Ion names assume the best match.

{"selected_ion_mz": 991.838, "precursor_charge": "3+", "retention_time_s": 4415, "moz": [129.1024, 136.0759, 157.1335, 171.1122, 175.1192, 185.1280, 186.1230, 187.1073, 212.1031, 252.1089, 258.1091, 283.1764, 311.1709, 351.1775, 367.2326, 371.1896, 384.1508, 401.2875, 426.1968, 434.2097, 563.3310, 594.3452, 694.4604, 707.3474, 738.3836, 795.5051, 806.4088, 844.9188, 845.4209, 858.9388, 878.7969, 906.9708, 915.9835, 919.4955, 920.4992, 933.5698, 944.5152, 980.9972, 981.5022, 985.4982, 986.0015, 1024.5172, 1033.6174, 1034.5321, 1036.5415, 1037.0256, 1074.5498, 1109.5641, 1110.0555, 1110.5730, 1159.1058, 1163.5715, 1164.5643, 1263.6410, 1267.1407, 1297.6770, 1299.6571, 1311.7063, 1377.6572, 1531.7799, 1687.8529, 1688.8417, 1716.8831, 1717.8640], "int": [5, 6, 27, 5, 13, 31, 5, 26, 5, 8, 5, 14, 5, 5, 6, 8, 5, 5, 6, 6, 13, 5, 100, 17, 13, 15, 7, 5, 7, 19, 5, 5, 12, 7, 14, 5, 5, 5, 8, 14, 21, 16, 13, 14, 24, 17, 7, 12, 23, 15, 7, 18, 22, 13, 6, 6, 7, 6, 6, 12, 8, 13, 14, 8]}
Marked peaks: y1 +R (175.1192) | y3 +LL (401.2875) | y6 +PPV (694.4604) | y7 +T (795.5051) | y9 +TH (1033.6174) | y11 +YD (1311.7063) | y13 +GY (1531.7799) | y15 +GQ (1716.8831) | y15 2+ (858.9388) | y17 2+ +MI (980.9972) | y18 2+ +S (1024.5172) | y20 2+ +AV (1109.5641) | y21 2+ +V (1159.1058) | b2 +AL (185.1280) | b4 +AD (371.1896) | y16-NH3 2+ (906.9708) | b8-H2O (738.3836) | a2 (157.1335) | int. VA (171.1122) | int. VS (187.1073) | int. ADA (258.1091) | int. GYY (384.1508) | imm. Y (136.0759) | y17 2+ M+1 (981.5022) | y20 2+ M+1 (1110.0555) | y20 2+ M+2 (1110.5730) | y15 M+1 (1717.8640)
Call: ALADANTVAVSMIGQGYYDTHTPPVLLR [0.99]
Modifications: none
Monoisotopic mass: 2972.5066 Da
Intensity explained: 54%
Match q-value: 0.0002
Protein match: Probable glycine dehydrogenase (decarboxylating) (gcvP, P9WN53)
Organism: Mycobacterium tuberculosis
Order not fixed by the main ion series: A1-L2, A3-D4, A5-T7, A9-V10, M12-I13, G14-Q15, G16-Y17, Y18-D19, T20-H21, P23-V25

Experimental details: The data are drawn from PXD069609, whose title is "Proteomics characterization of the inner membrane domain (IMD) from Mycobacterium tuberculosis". Organism of origin: Mycobacterium tuberculosis TBR27. Conditions of this sample: material: inner membrane domain fraction; medium: Middlebrook 7H9 with OADC. The enzyme used for digestion was trypsin. The data come from Q Exactive.